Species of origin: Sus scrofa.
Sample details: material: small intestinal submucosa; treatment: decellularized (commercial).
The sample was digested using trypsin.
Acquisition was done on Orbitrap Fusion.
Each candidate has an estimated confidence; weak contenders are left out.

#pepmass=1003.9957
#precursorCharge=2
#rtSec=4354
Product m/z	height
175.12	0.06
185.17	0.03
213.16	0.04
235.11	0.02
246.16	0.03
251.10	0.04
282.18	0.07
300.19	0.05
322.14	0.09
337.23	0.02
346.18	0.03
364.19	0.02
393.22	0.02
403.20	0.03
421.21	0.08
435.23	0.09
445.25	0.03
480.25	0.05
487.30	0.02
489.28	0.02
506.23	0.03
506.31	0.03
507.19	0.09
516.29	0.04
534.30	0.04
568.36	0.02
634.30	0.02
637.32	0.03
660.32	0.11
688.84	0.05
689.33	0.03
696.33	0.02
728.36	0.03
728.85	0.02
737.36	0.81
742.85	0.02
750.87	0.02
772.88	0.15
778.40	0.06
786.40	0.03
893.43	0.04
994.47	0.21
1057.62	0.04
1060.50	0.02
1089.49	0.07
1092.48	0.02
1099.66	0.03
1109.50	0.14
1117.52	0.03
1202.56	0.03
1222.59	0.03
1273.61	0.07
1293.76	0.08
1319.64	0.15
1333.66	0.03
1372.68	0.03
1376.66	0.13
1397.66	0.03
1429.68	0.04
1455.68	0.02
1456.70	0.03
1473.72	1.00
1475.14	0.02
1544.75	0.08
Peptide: VLSYAPGPLDTDM[+31.9898]QQIAR (strong, 90%)
Modified residues: dioxidation on M13; Molecular formula: C86H139N23O30S; Monoisotopic mass: 2005.9779 Da; Error: -0.5 ppm; Share of listed intensity explained: 79%; Backbone bonds with an ion: 14 of 17; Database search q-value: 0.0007; Neutral mass: 2005.977 Da
Marked peaks:
mz,ion
175.12,y1
185.17,a2
213.16,b2
235.11,YA internal
246.16,y2
251.10,SY internal
282.18,b3-H2O
300.19,b3
322.14,SYA internal
346.18,LSY-H2O internal
364.19,LSY internal
435.23,LSYA internal
445.25,b4-H2O
480.25,PGPLD internal
487.30,y4
506.31,a5
516.29,b5-H2O
534.30,b5
660.32,y11(2+)
688.84,y12(2+)
728.36,y13-H2O(2+)
728.85,y13-NH3(2+)
737.36,y13(2+)
772.88,y14(2+)
778.40,y6
893.43,y7
994.47,y8
1092.48,y9-NH3
1109.50,y9
1222.59,y10
1319.64,y11
1376.66,y12
1456.70,y13-NH3
1473.72,y13
1544.75,y14